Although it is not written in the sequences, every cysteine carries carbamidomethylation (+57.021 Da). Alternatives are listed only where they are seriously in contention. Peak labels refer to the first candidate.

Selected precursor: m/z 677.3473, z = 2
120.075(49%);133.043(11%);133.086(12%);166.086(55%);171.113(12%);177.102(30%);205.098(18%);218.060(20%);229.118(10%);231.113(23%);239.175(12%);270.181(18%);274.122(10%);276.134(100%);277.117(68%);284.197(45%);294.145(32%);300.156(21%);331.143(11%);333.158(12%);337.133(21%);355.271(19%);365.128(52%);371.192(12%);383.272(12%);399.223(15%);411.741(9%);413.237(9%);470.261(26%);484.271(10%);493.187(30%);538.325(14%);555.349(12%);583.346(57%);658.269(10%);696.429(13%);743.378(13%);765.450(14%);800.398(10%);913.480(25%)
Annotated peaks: 276.134 -> y2-H2O | 277.117 -> y2-NH3 | 583.346 -> b6 | 166.086 -> y1 | 365.128 -> int(CGF) | 284.197 -> b3 | 294.145 -> y2 | 493.187 -> int(CGFQ) | 913.480 -> b9 | 300.156 -> int(VEA) | 270.181 -> int(GLV) | 399.223 -> int(GLVE) | 696.429 -> b7 | 555.349 -> a6 | 171.113 -> b2 | 333.158 -> int(GFQ) | 133.043 -> immonium C(cam) | 331.143 -> int(LCG) | 658.269 -> y5 | 413.237 -> int(LVEA)
Leading candidate: IGLVEALCGFQF
Match confidence: 99%
Mods: only the fixed ones
Monoisotopic mass: 1352.6799 Da
Precursor mass error: +0.1 ppm
Intensity explained: 64%
Bonds covered: 7 of 11
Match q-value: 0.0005
Order not shown by the fragments: I1-G2, V4-A6, C8-G9

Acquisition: Organisms in this study: Homo sapiens and Mus musculus. Proteins were digested with trypsin. Acquired on Q Exactive.